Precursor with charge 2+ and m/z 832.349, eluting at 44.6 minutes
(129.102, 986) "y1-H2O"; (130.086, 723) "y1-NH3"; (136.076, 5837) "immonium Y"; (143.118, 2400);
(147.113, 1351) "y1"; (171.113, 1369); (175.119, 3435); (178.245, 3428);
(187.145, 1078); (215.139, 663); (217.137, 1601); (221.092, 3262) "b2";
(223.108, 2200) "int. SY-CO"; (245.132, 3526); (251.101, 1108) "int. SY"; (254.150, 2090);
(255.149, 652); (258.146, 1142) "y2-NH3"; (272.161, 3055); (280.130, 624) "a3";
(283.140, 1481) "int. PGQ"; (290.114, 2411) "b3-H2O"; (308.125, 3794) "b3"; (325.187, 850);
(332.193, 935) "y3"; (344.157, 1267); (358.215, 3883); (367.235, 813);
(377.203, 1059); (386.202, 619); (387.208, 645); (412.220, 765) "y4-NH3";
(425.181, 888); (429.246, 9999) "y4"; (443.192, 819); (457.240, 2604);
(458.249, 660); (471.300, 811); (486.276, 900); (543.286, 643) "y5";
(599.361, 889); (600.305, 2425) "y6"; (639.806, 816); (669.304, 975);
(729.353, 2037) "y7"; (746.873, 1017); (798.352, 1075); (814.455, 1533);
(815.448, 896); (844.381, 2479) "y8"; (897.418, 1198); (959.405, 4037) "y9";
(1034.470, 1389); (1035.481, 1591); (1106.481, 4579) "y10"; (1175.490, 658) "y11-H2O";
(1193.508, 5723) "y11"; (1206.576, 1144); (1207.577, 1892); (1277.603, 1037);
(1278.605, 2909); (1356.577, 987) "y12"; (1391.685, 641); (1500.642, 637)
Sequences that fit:
1. YGSYSFDDEGNPGQK, probability 99%
Modifications: none | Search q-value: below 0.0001 | Observed mass: 1662.683 Da | Stretches of unproven order: Y1-G2, G13-Q14
Likely co-fragmented peptide: GITIATAHVEYETEK [z=2] - b2 171.113, b3 272.161, y3 377.203, y6 798.352, y7 897.418, y11 1277.603

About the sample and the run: Species sampled: Moorella thermoacetica ATCC 39073. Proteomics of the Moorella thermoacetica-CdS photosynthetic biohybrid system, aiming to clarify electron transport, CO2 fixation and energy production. Sample conditions: strain: ATCC 39073. Digest: trypsin. Acquisition details: instrument Orbitrap Fusion Lumos, fragmentation HCD.